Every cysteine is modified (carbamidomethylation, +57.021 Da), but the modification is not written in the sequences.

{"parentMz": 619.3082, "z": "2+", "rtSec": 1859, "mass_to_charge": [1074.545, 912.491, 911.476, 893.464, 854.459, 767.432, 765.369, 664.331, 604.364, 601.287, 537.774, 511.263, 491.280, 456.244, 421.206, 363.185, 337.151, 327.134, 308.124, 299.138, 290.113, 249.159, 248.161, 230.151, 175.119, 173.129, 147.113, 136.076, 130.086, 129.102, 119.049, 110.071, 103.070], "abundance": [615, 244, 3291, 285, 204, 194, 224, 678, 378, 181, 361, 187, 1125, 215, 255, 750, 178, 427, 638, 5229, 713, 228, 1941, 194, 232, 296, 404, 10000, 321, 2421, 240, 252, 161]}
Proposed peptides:
* YYGSYLKDTK - very strong
Modified residues: none
Calculated monoisotopic mass: 1236.6027 Da
Error: -0.7 ppm
Bond coverage: 9 of 9
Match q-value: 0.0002
Protein's organism: Homo sapiens
Ion assignments: 129.102 -> y1-H2O | 130.086 -> y1-NH3 | 136.076 -> imm. Y | 147.113 -> y1 | 230.151 -> y2-H2O | 248.161 -> y2 | 290.113 -> YGS-H2O internal | 299.138 -> a2 | 308.124 -> YGS internal | 327.134 -> b2 | 363.185 -> y3 | 421.206 -> GSYL internal | 456.244 -> y8++ | 491.280 -> y4 | 537.774 -> y9++ | 604.364 -> y5 | 767.432 -> y6 | 854.459 -> y7 | 893.464 -> y8-H2O | 911.476 -> y8 | 1074.545 -> y9

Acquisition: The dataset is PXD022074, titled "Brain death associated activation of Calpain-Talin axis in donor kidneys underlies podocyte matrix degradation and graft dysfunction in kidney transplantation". Taxonomy: Homo sapiens. The sample: run type: fraction series; material: kidney cortex biopsy, pooled; fraction: gel slice 13. Proteins were proteolysed with trypsin. Mass spectrometer used: Q Exactive HF.